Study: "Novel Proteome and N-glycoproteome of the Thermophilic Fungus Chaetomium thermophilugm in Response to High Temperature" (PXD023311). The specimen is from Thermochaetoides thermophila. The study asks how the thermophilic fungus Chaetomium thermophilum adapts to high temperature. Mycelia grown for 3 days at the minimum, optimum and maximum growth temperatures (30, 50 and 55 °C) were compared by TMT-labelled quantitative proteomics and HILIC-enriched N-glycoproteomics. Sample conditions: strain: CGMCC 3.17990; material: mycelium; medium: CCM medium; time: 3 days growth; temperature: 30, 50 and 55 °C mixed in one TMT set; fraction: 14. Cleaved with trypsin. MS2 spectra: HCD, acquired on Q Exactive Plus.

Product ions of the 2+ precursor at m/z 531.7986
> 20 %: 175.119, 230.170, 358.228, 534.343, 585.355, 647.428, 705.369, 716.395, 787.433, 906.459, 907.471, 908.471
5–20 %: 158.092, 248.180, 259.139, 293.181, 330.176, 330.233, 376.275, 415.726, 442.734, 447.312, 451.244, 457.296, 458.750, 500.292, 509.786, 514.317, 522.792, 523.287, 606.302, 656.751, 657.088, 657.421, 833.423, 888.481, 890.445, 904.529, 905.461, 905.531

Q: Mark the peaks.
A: 175.119 -> y1; 606.302 -> y5; 705.369 -> y6; 358.228 -> b1; 457.296 -> b2; 585.355 -> b3; 716.395 -> b4; 787.433 -> b5; 888.481 -> b6; 158.092 -> y1-NH3; 259.139 -> y2-NH3; 330.176 -> y3-NH3; 330.233 -> a1; 522.792 -> p-H2O++; 523.287 -> p-NH3++; 230.170 -> tag ion

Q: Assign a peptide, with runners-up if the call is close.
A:
- (tmt)-QVQMATR (confidence 99%)

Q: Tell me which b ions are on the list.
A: b1, b2, b3, b4, b5 and b6.